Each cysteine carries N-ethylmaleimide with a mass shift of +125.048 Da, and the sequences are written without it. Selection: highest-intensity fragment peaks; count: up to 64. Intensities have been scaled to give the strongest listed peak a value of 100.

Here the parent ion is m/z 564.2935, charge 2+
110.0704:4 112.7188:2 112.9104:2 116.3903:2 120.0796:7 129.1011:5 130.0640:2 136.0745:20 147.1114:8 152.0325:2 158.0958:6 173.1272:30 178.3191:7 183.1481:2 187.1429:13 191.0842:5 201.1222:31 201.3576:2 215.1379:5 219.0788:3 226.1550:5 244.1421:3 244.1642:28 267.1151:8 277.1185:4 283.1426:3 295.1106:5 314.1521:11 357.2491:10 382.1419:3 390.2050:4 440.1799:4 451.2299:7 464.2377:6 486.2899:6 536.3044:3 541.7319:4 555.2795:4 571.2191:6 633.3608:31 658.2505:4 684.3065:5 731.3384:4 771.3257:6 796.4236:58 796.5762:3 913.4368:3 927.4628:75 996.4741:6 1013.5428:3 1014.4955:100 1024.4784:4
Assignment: ISMYFELPK (confidence 99%)
PTMs: none | Cleavage: one end was not made by the enzyme | Order not shown by the fragments: none
Identified fragments: {"120.0796": "imm. F", "129.1011": "y1-18", "136.0745": "imm. Y", "147.1114": "y1", "173.1272": "a2", "191.0842": "int SM-28", "201.1222": "b2", "219.0788": "int SM", "226.1550": "y2-18", "244.1642": "y2", "267.1151": "int MY-28", "277.1185": "int FE", "295.1106": "int MY", "314.1521": "b3-18", "357.2491": "y3", "382.1419": "int SMY", "390.2050": "y6-17^2+", "440.1799": "int YFE", "464.2377": "y7^2+", "486.2899": "y4", "555.2795": "parent-18^2+", "571.2191": "int MYFE", "633.3608": "y5", "771.3257": "b6", "796.4236": "y6", "927.4628": "y7", "996.4741": "y8-18", "1014.4955": "y8"}

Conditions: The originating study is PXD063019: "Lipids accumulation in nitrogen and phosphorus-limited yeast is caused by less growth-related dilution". Organisms in this study: Yarrowia lipolytica and Rhodotorula toruloides. Sample conditions: strain: IFO0880; material: cells; method: label-free data-dependent acquisition, Orbitrap Fusion Lumos. Digestion protease: trypsin. The fragments were produced by HCD.